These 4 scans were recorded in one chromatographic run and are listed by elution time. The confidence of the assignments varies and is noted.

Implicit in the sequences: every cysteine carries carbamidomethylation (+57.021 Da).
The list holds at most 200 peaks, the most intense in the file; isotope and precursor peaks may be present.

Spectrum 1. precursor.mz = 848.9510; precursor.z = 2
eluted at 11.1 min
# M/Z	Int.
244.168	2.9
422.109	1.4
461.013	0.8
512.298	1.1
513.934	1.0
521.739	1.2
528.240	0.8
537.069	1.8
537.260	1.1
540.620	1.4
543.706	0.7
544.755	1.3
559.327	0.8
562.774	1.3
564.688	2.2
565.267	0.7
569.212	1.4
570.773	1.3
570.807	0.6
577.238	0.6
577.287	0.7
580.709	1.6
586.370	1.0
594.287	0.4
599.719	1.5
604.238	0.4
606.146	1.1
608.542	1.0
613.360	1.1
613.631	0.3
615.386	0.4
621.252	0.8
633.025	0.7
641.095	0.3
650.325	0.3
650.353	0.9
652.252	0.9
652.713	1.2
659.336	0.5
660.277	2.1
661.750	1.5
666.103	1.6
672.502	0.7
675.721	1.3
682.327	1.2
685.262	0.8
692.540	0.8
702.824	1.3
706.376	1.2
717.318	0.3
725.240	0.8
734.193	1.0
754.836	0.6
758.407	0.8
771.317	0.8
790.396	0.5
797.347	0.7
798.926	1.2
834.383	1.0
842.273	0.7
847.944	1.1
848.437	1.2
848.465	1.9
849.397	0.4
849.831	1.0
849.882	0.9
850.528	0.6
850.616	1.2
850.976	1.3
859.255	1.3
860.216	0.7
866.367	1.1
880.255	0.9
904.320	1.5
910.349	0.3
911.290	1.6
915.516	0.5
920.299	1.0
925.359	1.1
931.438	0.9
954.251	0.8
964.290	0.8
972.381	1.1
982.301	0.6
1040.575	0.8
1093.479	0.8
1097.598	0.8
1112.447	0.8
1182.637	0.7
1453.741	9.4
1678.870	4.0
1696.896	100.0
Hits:
1. TAANNKGPTVVERDPK (prob. 0.60)
Matched peaks:
mz,ion
244.168,y(2)+
613.360,y(11)++
1040.575,y(9)+
1097.598,y(10)+
1453.741,b(14)+
1696.896,precursor+

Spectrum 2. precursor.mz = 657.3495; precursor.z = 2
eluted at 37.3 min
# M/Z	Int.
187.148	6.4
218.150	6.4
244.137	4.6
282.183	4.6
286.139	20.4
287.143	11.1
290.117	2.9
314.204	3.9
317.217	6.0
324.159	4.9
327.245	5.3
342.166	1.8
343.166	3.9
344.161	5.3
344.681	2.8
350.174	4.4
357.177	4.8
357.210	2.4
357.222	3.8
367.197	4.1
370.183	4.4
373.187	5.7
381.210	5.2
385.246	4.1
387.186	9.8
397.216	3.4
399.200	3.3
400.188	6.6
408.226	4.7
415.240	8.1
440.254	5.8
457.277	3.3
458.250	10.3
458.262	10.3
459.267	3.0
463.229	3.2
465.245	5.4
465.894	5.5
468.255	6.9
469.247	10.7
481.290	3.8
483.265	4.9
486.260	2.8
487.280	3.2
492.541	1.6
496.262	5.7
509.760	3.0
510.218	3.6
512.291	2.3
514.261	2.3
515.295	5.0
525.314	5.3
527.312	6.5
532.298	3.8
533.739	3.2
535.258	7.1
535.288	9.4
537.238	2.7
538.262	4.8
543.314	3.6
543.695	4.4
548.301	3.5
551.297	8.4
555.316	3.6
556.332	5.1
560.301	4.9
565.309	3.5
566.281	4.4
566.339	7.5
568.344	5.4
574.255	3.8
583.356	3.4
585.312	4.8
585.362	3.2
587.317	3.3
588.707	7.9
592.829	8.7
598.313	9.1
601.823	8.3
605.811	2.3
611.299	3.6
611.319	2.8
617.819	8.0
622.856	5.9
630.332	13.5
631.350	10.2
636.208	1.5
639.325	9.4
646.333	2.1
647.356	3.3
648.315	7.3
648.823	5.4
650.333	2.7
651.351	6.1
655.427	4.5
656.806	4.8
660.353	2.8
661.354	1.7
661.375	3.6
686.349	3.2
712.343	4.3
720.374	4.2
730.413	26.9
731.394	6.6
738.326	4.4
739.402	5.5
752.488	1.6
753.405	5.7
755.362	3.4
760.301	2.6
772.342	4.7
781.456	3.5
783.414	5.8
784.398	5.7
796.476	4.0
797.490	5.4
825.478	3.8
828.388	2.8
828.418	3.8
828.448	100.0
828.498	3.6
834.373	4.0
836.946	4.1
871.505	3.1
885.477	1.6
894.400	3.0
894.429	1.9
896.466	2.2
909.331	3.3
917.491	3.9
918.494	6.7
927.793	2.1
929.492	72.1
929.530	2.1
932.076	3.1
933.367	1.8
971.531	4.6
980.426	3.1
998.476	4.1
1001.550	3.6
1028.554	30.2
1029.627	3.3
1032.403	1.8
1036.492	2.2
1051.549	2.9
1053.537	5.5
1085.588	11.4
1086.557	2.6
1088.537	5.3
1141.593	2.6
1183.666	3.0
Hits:
1. DGLVTPAELAEAK (prob. 0.90)
PTMs: none
Formula: C57H96N14O21
Calculated monoisotopic mass: 1312.6874 Da
Matched peaks:
mz,ion
218.150,y(2)+
286.139,b(3)+
314.204,LVT internal
367.197,b(4)-H2O+
458.262,a(5)+
459.267,a(5)+ 13C
465.245,y(9)++
486.260,b(5)+
565.309,b(6)-H2O+
611.299,PAELAE internal
660.353,y(6)+
661.354,y(6)+ 13C
731.394,y(7)+
828.448,y(8)+
896.466,b(9)+
929.492,y(9)+
1028.554,y(10)+

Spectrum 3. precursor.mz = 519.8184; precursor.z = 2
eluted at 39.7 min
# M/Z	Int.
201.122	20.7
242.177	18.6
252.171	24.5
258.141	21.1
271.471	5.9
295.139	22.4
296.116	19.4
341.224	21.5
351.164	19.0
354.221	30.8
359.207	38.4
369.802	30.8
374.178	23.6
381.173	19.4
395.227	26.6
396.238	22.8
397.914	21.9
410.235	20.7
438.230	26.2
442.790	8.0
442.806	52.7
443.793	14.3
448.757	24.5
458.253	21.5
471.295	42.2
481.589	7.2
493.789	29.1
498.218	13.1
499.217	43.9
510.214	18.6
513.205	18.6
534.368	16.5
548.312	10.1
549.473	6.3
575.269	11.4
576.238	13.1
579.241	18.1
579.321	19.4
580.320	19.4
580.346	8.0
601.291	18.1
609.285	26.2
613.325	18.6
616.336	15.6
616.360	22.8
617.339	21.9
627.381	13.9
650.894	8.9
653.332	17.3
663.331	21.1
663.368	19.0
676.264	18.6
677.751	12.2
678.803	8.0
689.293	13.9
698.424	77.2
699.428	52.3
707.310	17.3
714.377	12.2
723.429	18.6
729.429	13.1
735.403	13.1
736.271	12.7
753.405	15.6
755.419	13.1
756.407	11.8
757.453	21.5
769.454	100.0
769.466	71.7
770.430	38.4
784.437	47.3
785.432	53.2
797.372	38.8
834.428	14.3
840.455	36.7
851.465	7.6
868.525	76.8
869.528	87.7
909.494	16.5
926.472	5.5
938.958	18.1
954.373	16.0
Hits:
1. GLVANLLNPK (prob. 0.90)
PTMs: none
Formula: C47H83N13O13
Calculated monoisotopic mass: 1037.6233 Da
Matched peaks:
mz,ion
252.171,b(3)-H2O+
341.224,b(4)+
438.230,b(5)-NH3+
471.295,y(4)+
698.424,y(6)+
699.428,y(6)+ 13C
769.454,y(7)+
868.525,y(8)+

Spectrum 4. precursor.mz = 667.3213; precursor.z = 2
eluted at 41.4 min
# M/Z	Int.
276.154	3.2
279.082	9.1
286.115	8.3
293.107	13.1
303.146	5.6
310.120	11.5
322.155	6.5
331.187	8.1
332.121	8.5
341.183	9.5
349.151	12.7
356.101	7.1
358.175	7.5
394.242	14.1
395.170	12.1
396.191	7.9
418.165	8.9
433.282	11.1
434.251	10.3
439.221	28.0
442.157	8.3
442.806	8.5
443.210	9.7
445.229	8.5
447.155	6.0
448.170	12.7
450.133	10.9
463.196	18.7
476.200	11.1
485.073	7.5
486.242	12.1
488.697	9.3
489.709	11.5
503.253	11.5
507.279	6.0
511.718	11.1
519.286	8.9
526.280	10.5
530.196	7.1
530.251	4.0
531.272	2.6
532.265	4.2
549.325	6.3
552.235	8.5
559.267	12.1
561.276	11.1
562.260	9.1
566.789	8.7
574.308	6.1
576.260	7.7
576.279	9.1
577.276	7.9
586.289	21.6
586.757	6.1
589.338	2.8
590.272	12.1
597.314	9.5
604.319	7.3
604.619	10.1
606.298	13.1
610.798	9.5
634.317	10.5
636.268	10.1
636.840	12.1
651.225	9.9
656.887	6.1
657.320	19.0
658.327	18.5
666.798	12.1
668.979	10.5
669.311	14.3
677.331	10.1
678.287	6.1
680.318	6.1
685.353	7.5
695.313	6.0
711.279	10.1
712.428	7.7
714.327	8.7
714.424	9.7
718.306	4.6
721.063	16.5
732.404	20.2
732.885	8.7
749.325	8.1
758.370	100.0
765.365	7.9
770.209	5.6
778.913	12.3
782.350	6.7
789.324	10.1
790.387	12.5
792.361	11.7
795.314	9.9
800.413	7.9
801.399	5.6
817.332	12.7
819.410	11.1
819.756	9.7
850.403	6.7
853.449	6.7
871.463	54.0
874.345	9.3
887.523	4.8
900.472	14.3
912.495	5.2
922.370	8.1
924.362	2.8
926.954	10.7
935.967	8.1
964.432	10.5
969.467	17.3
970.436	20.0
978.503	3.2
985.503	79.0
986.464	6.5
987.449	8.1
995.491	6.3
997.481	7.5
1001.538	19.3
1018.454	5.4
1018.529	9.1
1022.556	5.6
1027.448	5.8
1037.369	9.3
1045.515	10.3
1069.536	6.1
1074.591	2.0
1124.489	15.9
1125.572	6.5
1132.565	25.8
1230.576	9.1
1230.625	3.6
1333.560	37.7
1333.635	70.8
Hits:
1. NSFNLTAFYEK (prob. 0.99)
PTMs: none
Formula: C62H88N14O19
Calculated monoisotopic mass: 1332.6350 Da
Matched peaks:
mz,ion
276.154,y(2)+
332.121,b(3)-NH3+
349.151,b(3)+
439.221,y(3)+
463.196,b(4)+
566.789,y(9)++
576.279,b(5)+
586.289,y(4)+
657.320,y(5)+
677.331,b(6)+
758.370,y(6)+
853.449,y(7)-H2O+
871.463,y(7)+
985.503,y(8)+
1132.565,y(9)+

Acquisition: In terms of species, the sample is from Caulobacter vibrioides NA1000. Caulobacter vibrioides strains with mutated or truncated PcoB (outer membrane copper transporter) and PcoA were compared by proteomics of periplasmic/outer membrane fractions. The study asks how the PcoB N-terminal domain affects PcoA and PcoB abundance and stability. Experimental condition: strain: NA1000; medium: PYE. The peptides come from proteins digested with trypsin. Instrument = timsTOF Pro.